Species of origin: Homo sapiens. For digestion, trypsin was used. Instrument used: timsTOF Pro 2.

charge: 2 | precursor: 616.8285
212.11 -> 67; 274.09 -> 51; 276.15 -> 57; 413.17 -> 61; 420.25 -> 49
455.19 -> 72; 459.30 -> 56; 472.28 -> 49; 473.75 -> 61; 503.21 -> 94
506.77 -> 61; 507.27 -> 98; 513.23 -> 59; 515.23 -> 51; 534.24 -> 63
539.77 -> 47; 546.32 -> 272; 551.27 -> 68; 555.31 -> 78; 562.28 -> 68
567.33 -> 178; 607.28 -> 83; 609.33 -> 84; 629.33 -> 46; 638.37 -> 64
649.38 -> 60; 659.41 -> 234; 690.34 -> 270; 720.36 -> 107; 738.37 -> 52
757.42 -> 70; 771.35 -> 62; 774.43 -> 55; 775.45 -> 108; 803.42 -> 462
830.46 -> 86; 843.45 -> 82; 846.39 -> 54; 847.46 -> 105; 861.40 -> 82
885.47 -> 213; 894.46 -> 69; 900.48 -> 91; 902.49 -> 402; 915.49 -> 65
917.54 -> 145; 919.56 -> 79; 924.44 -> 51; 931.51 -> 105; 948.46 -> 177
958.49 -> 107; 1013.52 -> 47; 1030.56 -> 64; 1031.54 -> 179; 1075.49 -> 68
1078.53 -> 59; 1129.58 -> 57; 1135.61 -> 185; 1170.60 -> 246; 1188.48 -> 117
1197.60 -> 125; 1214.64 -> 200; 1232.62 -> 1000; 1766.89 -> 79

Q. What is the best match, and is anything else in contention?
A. TTQQDLSALQK
Estimated confidence: almost certain
Lower-ranked matches: none

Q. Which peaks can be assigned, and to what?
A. 459.30 (y4), 546.32 (y5), 659.41 (y6), 774.43 (y7), 902.49 (y8), 1030.56 (y9), 958.49 (b9), 757.42 (y7-NH3), 885.47 (y8-NH3), 1013.52 (y9-NH3), 506.77 (y9-H2O^2+), 507.27 (y9-NH3^2+)

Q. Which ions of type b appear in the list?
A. b9.

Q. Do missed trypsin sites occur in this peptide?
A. The peptide contains none.